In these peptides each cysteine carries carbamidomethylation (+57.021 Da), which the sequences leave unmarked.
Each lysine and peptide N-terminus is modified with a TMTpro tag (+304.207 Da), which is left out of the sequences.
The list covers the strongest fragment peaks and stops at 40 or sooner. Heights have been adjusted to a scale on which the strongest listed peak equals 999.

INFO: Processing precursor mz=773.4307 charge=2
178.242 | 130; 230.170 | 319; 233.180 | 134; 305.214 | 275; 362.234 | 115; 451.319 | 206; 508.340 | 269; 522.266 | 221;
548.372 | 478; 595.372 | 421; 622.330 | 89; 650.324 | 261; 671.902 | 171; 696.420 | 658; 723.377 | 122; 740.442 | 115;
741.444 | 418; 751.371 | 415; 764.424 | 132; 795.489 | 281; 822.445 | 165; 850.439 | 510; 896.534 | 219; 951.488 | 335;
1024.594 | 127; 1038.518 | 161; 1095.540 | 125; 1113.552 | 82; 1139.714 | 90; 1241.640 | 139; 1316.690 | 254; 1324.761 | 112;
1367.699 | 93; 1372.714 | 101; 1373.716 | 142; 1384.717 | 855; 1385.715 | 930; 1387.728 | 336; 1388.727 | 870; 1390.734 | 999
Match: GCQTVTSGK, 99%
Mods: only the fixed ones
Chemical formula: C52[13C]14H114N14[15N]4O21S
Theoretical neutral mass: 1544.8478 Da
Intensity explained: 43%
Precursor neutral mass: 1544.847 Da
Order taken from the database: none
Matched peaks:
305.214 cleaved tag
362.234 b1+
451.319 y1+
508.340 y2+
522.266 b2+
595.372 y3+
622.330 a3+
650.324 b3+
696.420 y4+
723.377 a4+
751.371 b4+
764.424 prec-H2O++
795.489 y5+
822.445 a5+
850.439 b5+
896.534 y6+
951.488 b6+
1024.594 y7+
1038.518 b7+
1095.540 b8+

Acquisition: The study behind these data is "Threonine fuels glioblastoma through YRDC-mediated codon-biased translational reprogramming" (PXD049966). Source organism: Homo sapiens. The sample: strain: GSC456; material: glioblastoma stem cells; health: glioblastoma; fraction: 04. Protease: trypsin. Instrument: Orbitrap Fusion Lumos (fragmentation by HCD).